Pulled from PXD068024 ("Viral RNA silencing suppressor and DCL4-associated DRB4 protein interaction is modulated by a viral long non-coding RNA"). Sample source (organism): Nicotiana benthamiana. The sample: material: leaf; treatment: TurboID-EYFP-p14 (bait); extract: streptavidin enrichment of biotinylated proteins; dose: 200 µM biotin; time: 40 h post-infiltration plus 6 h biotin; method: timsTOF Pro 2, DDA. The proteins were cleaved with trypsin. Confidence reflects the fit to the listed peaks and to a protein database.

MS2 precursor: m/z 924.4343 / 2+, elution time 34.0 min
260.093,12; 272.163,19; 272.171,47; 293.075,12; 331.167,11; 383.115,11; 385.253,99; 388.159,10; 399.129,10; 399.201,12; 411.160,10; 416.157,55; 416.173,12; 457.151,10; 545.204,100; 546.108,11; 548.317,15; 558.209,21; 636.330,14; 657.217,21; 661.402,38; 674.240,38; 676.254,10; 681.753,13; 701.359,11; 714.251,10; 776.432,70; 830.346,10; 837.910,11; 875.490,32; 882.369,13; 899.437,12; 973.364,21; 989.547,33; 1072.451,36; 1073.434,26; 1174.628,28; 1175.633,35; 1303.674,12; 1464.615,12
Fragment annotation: 272.171 is y2 +PR, 385.253 is y3 +I, 548.317 is y4 +Y, 661.402 is y5 +L, 776.432 is y6 +D, 875.490 is y7 +V, 989.547 is y8 +N, 1174.628 is y10 +GQ, 1303.674 is y11 +E, 837.910 is y14^2 +QNE, 416.157 is b3 +(+42.01)-MQN, 545.204 is b4 +E, 674.240 is b5 +E, 973.364 is b8 +GQN, 1072.451 is b9 +V, 399.129 is b3-17, 657.217 is b5-17, 714.251 is b6-17, 388.159 is a3, 399.201 is GQNV internal, 1175.633 is y10 13C
Top hit: (+42.01)-MQNEEGQNVDLYIPR (confidence 99%)
Modifications: acetylation on the N-terminus
Theoretical neutral mass: 1846.8520 Da
Precursor mass error: +1.1 ppm
Matched intensity: 75%
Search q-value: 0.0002
Precursor neutral mass: 1846.854 Da
Order not shown by the fragments: Q2-N3, G6-Q7, P14-R15